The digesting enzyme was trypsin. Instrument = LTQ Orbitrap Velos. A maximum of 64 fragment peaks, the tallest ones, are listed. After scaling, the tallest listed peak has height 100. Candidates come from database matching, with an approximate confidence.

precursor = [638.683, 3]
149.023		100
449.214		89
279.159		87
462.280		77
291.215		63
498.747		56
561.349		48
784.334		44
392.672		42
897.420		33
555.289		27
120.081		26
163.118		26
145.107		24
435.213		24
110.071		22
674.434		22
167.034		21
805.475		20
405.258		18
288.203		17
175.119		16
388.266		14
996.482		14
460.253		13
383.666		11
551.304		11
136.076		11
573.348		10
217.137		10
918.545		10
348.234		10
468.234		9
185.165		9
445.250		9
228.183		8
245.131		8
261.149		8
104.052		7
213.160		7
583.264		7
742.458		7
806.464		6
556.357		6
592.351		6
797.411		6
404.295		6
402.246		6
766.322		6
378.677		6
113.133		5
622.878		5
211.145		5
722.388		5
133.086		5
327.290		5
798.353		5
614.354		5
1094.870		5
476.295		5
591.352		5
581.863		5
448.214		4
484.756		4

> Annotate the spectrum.
y1 at 291.215, y2 at 405.258, y3 at 462.280, y4 at 561.349, y5 at 674.434, y6 at 805.475, y10++ at 622.878, b3 at 468.234, b4 at 583.264, b6 at 784.334, b6++ at 392.672, b7 at 897.420, b7++ at 449.214, b8 at 996.482, b8++ at 498.747, b9++ at 555.289, y3-NH3 at 445.250, b6-H2O at 766.322, b6-H2O++ at 383.666, int. IV-CO at 185.165, int. IV at 213.160, int. IM-CO at 217.137, int. IM at 245.131, imm(M) at 104.052, imm(H) at 110.071

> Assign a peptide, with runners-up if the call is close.
1) (itraq4)-DHADSNIVIMLVGNK(itraq4), firm

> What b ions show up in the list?
b3, b4, b6, b7, b8 and b9.

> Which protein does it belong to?
Ras-related protein Rab-11B (RAB11B, Q15907), residues 111 to 125 (not unique: other genes encoding it, 1).

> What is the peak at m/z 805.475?
mz=805.475; ion=y6; description=the last 6 residues (MLVGNK), charge 1+